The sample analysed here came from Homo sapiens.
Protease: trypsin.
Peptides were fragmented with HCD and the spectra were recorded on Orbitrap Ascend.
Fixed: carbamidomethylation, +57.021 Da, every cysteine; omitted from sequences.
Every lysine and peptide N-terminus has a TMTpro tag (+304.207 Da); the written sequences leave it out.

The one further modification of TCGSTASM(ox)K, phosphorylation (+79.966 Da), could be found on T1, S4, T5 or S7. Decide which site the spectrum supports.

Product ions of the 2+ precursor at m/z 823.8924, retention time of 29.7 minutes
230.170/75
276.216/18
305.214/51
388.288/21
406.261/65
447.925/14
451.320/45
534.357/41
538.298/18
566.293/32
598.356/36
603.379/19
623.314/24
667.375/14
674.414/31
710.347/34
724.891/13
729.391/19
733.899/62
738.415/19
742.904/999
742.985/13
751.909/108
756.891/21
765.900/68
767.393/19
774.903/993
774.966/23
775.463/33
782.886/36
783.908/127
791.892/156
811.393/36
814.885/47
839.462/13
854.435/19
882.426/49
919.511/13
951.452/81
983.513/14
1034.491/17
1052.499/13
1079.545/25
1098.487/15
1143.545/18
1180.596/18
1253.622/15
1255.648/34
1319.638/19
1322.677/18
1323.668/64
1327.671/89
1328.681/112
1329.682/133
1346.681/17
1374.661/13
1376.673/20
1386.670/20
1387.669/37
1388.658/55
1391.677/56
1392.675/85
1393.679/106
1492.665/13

The residue carrying it is S7: TCGSTAS(ph)M(ox)K. Take b5 at 811.393 and b6 at 882.426: this evidence fits S7 and not T5. The site that agrees with b4 at 710.347, b5 at 811.393 and b6 at 882.426 is S7 and not S4. Looking at b1 at 406.261, b5 at 811.393 and b6 at 882.426, the match is with S7, not with T1.

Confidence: high, 99%
What each peak is:
451.320,y1
598.356,y2
406.261,b1
566.293,b2
623.314,b3
710.347,b4
811.393,b5
882.426,b6
534.357,y2-CH4SO
667.375,y3-H3PO4
738.415,y4-H3PO4
839.462,y5-H3PO4
983.513,y7-H3PO4
1143.545,y8-H3PO4
951.452,b7-H3PO4
1098.487,b8-H3PO4
538.298,a2
854.435,a6
774.903,precursor-H3PO4(2+)
791.892,precursor-CH4SO(2+)
814.885,precursor-H2O(2+)
305.214,cleaved tag